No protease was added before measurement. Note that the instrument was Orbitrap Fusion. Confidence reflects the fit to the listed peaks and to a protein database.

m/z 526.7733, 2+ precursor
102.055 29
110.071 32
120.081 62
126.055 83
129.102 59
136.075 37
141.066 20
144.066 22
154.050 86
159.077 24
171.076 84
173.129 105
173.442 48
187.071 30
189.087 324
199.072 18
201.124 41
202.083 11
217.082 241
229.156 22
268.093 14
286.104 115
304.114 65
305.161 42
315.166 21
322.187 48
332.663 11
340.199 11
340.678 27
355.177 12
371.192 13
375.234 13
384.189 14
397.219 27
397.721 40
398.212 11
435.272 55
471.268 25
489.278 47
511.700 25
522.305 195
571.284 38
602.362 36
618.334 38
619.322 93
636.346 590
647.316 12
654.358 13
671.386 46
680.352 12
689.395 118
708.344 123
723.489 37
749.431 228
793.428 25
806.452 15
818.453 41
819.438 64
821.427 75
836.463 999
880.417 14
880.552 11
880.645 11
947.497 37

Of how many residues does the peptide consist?
The peptide has 9 residues.

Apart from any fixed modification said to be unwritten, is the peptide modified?
Nope.

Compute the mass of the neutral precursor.
1051.532 Da, obtained as 2 × (m/z − 1.00728).

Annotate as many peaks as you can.
322.187 is y2; 435.272 is y3; 522.305 is y4; 636.346 is y5; 749.431 is y6; 836.463 is y7; 217.082 is b2; 304.114 is b3; 305.161 is y2-NH3; 618.334 is y5-H2O; 619.322 is y5-NH3; 818.453 is y7-H2O; 819.438 is y7-NH3; 947.497 is y8-H2O; 199.072 is b2-H2O; 286.104 is b3-H2O; 189.087 is a2; 173.129 is internal SL-CO; 201.124 is internal SL; 202.083 is internal NS; 315.166 is internal SLN; 471.268 is internal NSLR; 102.055 is imm E; 120.081 is imm F

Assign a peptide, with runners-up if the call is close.
SESLNSLRF (99%)

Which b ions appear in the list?
b2 and b3.